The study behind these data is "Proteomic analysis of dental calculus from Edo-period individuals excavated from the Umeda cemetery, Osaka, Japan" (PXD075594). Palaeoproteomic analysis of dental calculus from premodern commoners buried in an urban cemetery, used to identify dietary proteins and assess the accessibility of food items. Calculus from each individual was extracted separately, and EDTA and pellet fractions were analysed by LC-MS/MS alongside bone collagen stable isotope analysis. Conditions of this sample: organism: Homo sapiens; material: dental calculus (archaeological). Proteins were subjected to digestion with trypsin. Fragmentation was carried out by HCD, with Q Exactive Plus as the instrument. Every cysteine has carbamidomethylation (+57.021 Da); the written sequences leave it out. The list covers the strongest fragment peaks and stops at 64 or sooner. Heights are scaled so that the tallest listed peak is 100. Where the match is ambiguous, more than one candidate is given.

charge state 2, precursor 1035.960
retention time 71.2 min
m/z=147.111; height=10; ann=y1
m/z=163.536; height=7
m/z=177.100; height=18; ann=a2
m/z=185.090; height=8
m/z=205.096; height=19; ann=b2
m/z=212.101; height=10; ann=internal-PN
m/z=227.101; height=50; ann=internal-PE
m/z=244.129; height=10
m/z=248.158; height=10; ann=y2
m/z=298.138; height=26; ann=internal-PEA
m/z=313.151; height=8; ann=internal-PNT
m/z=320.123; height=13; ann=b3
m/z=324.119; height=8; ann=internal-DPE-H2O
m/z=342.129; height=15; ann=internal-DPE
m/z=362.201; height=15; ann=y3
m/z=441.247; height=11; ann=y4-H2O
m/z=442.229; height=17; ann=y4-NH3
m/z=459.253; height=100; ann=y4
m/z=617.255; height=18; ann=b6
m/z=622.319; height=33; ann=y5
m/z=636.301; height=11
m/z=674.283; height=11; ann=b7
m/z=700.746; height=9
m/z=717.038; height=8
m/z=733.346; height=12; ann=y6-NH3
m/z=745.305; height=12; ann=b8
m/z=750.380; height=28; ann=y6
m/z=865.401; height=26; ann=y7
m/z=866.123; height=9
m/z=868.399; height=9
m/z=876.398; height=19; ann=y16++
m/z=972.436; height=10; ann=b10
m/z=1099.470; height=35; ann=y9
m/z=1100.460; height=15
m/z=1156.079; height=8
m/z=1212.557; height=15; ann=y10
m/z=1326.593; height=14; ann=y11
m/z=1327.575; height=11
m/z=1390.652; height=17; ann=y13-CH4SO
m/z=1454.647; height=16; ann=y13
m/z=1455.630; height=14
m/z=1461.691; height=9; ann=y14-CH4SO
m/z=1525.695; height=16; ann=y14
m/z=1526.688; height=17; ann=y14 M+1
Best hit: GFDPEAGANLSM[+15.9949]N[+0.9840]QYPNTK (probable)
Elemental formula: C88H131N23O33S | Theoretical neutral mass: 2069.9000 Da | Share of listed intensity explained: 84% | Bond coverage: 15 of 18 | Residues the ladder does not order: G1-F2, P4-E5, S11-M12